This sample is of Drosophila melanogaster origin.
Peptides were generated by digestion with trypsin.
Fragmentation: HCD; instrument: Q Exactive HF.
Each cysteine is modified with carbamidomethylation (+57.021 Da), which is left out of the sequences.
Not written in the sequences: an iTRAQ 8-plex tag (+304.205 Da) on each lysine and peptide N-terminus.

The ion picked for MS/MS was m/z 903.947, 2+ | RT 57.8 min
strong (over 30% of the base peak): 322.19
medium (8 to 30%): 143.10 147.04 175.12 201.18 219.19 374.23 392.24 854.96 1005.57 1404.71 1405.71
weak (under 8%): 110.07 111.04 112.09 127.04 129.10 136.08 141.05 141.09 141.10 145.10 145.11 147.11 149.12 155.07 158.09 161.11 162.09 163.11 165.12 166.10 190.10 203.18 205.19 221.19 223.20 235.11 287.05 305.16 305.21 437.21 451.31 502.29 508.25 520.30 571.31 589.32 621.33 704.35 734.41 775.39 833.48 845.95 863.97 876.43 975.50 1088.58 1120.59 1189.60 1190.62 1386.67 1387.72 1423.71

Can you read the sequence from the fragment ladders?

With a charge of 2+, the precursor at m/z 903.947 amounts to 1805.879 Da as a neutral molecule.

y fragments, read from the C-terminus, starting with one water and one proton (19.018):
y1 175.12: +156.10 = R
y2 322.19: +147.07 = F
y3 437.21: +115.02 = D
y4 508.25: +71.04 = A
y5 621.33: +113.08 = L/I
y6 734.41: +113.08 = L/I
y7 833.48: +99.07 = V
y9 1005.57: +172.09 = a gap that could be A + T
y10 1120.59: +115.02 = D
The last y ion falls 686.30 short of MH+, which corresponds to a stretch that the mass alone does not identify

b ions read from the N-terminal end; the starting point is a proton (1.007):
b1 392.24: +391.23 = S with the terminal +304.21
b2 520.30: +128.06 = Q

From b 520.30, y 1120.59 and the neutral mass: 167.00 = S(+79.97)

What the steps support is SQS[Phospho]D[gap 172.09]VLLADFR; they leave the rest open. Read L as L or I.

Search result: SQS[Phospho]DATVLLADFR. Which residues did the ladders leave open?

AT accounts for the 172.09 gap (calc. 172.085).
The whole peptide comes to 1805.887 Da, against 1805.879 measured.

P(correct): 0.98
Fragment matches:
y1 175.12
y2 322.19
y3 437.21
y4 508.25
y5 621.33
y6 734.41
y7 833.48
y9 1005.57
y10 1120.59
b1 392.24
b2 520.30
y1-NH3 158.09
y2-NH3 305.16
y11-H3PO4 1189.60
b2-H2O 502.29
b3-H3PO4 589.32
b4-H3PO4 704.35
b5-H3PO4 775.39
b6-H3PO4 876.43
b7-H3PO4 975.50
b8-H3PO4 1088.58
b11-H3PO4 1387.72
precursor-H3PO4²⁺ 854.96
immonium R-NH3 112.09